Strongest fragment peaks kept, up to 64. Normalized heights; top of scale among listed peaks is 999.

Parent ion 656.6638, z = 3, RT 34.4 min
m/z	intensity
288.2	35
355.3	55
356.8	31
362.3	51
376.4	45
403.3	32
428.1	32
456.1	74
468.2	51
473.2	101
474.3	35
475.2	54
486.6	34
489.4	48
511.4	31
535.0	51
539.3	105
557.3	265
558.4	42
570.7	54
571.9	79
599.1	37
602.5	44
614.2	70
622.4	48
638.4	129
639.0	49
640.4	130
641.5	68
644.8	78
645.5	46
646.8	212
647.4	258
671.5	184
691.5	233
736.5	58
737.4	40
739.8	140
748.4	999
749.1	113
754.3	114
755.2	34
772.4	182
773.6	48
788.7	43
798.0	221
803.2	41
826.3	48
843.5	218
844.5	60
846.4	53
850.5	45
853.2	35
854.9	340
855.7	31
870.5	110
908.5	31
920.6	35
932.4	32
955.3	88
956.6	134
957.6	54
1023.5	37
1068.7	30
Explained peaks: 489.4: y5, 602.5: y6, 955.3: y9, 1068.7: y10, 535.0: y10++, 599.1: y11++, 691.5: y13++, 748.4: y14++, 798.0: y15++, 854.9: y16++, 920.6: y17++, 473.2: b5, 772.4: b8, 640.4: b7-H2O, 754.3: b8-H2O, 474.3: b5 isotope, 641.5: b7-H2O isotope, 755.2: b8-H2O isotope, 773.6: b8 isotope
First choice: AGMNVNANQLESHLLSGGR [secure, 99%]
Modified residues: none; Theoretical neutral mass: 1966.9643 Da; Intensity explained: 45%; Bonds covered: 10 of 18; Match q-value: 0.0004; Precursor neutral mass: 1966.970 Da; Order not fixed by the main ion series: A1-G2, A7-N8, E11-H13, L15-R19

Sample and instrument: The study covers Acetobacterium wieringae and Anaerotignum neopropionicum DSM 3847. The study asks how a synthetic co-culture of the carboxydotrophic acetogen Acetobacterium wieringae strain JM and the propionigenic Anaerotignum neopropionicum converts carbon monoxide into propionate. Co-cultures grown on CO with acetate were sampled for proteomics at the acetogenic phase (day 4) and at later propionigenic phases (days 11 and 15); gel lanes were cut into slices and measured separately. Experimental condition: strain: Acetobacterium wieringae strain JM + Anaerotignum neopropionicum DSM 3847; material: cell pellet; treatment: carbon monoxide with 20 mM acetate; medium: basal medium with 1 mM formate, 0.1 g/L yeast extract, 20 mM acetate, CO/N2/CO2 (50:30:20) headspace; time: day 15; extract: SDS lysate, in-gel trypsin digest; fraction: gel slice 1. For digestion, trypsin was used. Instrument and fragmentation method: LTQ Orbitrap, CID. MS2 resolution: low (0.5 m/z tolerance).